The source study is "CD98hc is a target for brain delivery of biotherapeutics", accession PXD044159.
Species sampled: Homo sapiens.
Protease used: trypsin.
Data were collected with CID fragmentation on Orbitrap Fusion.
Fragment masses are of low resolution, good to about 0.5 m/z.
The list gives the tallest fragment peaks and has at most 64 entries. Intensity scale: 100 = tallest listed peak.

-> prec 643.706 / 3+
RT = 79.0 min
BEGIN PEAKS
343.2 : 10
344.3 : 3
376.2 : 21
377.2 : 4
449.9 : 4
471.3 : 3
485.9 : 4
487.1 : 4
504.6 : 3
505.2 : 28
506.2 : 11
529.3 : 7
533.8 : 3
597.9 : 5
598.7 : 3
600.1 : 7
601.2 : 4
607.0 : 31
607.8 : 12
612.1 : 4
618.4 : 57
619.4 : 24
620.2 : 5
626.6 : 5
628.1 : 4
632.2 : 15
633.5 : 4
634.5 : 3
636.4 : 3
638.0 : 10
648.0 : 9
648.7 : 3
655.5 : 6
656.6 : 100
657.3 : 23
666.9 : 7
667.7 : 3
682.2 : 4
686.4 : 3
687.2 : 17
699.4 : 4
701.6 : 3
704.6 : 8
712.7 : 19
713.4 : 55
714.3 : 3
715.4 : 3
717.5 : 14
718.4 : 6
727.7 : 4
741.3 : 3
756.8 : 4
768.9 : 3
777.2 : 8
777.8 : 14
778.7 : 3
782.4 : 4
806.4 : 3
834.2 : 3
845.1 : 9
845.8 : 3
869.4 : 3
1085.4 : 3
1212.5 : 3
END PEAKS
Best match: (+229.16)-IPATEQTNQVIEK(+229.16)
Certainty: 99%
Mods: a TMT 6/10/11-plex tag on the N-terminus and a TMT 6/10/11-plex tag on K13; Formula: C79[13C]8H147N19[15N]2O27; Backbone bonds with an ion: 8 of 12; Protein match: Endoplasmic reticulum junction formation protein lunapark (LNPK, Q9C0E8); Location: 370-382; Organism: Homo sapiens; Order not fixed by the main ion series: P2-E5, N8-Q9
Marked peaks: 343.2 b1, 376.2 y1, 377.2 y1 M+1, 485.9 b7^2, 505.2 y2, 506.2 y2 M+1, 607.0 b9^2, 618.4 y3, 619.4 y3 M+1, 638.0 p-H2O^3, 656.6 b10^2, 699.4 y4-H2O, 712.7 b11^2, 717.5 y4, 718.4 y4 M+1, 741.3 b5, 777.8 b12^2, 869.4 b6, 1212.5 b9